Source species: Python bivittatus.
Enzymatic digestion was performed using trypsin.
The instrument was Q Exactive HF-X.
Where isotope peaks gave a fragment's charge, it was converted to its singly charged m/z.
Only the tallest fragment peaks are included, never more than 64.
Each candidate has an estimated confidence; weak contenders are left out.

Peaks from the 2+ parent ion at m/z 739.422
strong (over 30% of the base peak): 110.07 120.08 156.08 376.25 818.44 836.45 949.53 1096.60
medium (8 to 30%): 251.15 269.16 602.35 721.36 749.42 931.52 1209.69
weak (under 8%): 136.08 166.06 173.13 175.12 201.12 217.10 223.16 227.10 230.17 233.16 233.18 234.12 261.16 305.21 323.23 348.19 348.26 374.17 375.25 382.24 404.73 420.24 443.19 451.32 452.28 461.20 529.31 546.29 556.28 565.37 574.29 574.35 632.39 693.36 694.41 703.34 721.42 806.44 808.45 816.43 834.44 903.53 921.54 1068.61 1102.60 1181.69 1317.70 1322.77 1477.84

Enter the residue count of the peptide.
It has 10 residues.

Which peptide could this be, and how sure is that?
[+304.2071]-APEFSIFILH
Posterior probability: 99%
Close rivals: nothing close

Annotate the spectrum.
| m/z | ion |
|---|---|
| 156.08 | y1 |
| 269.16 | y2 |
| 382.24 | y3 |
| 529.31 | y4 |
| 1102.60 | y9 |
| 376.25 | b1 |
| 602.35 | b3 |
| 749.42 | b4 |
| 836.45 | b5 |
| 949.53 | b6 |
| 1096.60 | b7 |
| 1209.69 | b8 |
| 1322.77 | b9 |
| 251.15 | y2-H2O |
| 818.44 | b5-H2O |
| 931.52 | b6-H2O |
| 348.26 | a1 |
| 574.35 | a3 |
| 721.42 | a4 |
| 808.45 | a5 |
| 921.54 | a6 |
| 1068.61 | a7 |
| 1181.69 | a8 |
| 1477.84 | precursor |
| 173.13 | internal SI-CO |
| 201.12 | internal SI |
| 227.10 | internal PE |
| 233.16 | internal IF-CO |
| 261.16 | internal IF |
| 348.19 | internal FSI |
| 374.17 | internal PEF |
| 461.20 | internal PEFS |
| 574.29 | internal PEFSI |
| 721.36 | internal PEFSIF |
| 110.07 | immonium H |
| 120.08 | immonium F |
| 305.21 | whole tag |

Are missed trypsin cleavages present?
There are none.

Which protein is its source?
Aspartate aminotransferase (GOT1, A0A9F2N4W2), residues 183 to 192.